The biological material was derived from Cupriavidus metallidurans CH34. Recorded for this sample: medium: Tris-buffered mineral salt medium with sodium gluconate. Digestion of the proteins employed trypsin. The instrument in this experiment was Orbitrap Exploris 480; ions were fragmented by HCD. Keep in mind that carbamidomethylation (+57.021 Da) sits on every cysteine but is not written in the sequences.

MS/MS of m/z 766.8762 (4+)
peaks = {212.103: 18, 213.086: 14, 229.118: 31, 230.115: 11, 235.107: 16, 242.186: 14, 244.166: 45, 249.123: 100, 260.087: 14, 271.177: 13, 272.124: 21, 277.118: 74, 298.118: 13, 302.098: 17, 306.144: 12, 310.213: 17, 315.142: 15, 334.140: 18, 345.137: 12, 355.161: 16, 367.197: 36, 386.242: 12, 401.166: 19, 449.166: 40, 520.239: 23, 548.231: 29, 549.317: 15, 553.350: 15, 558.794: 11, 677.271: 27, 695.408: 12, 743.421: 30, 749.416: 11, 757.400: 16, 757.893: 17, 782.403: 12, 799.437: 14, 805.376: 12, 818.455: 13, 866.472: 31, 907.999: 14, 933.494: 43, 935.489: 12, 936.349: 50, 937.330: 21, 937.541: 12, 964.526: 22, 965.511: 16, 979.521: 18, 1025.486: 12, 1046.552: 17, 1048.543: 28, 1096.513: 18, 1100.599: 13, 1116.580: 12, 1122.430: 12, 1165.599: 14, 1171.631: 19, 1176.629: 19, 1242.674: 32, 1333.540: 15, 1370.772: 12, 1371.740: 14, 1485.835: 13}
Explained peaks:
y2: 244.17
y4: 386.24
y7: 749.42
y9: 933.49
y10: 1048.54
y11: 1176.63
y14: 1485.84
y14++: 743.42
y17++: 908.00
b2: 277.12
b3: 334.14
b4: 449.17
b5: 548.23
b6: 677.27
b9: 936.35
b10: 1122.43
y8-H2O: 818.46
y13-H2O: 1370.77
y13-NH3: 1371.74
y15-NH3++: 799.44
b12-H2O: 1333.54
a2: 249.12
a3: 306.14
a5: 520.24
QT-H2O internal: 212.10
DP internal: 213.09
VE internal: 229.12
QT internal: 230.12
YA internal: 235.11
LK internal: 242.19
SGD internal: 260.09
AAK internal: 271.18
GDV internal: 272.12
EGD internal: 302.10
PVL internal: 310.21
WQ internal: 315.14
EGDV internal: 401.17
Interpretation: FEGDVESGDWQTVEPVLKDPSSIYAAKP
Match probability: 0.99
Elemental formula: C138H206N32O47; Calculated monoisotopic mass: 3063.4713 Da; Intensity explained: 66%; Bond coverage: 15 of 27; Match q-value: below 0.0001; Protein: Phosphoribosyl-AMP cyclohydrolase (hisI, Q1LIB3); Taxon: Cupriavidus metallidurans; Measured neutral mass: 3063.476 Da; Stretches of unproven order: F1-E2, S7-D9, T12-E14, P15-L17, P20-S21, S22-Y24, K27-P28